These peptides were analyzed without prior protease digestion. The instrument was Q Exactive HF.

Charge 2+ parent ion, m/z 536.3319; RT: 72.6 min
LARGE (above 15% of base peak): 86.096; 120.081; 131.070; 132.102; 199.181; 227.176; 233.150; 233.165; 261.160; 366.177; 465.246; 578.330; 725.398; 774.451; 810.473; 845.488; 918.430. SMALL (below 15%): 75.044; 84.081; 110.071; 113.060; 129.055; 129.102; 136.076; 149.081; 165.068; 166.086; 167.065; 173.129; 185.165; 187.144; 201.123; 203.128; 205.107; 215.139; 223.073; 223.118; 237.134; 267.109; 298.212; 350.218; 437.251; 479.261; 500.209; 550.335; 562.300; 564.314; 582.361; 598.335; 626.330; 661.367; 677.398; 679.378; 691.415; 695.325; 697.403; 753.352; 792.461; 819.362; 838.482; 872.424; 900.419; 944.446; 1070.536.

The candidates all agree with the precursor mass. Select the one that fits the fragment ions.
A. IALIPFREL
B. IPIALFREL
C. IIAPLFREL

Candidate C, IIAPLFREL.

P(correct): 99%
Fragment assignments: y1 (132.10), y4 (564.31), y5 (677.40), y6 (774.45), y7 (845.49), b2 (227.18), b3 (298.21), a2 (199.18), imm. L/I (86.10), imm. F (120.08)
Probably mixed in: FLVEHVLTL (2+, m/z 535.82): y2 (233.15), b2 (261.16), y5 (582.36), b5 (626.33), b6 (725.40), y7 (810.47), b7 (838.48)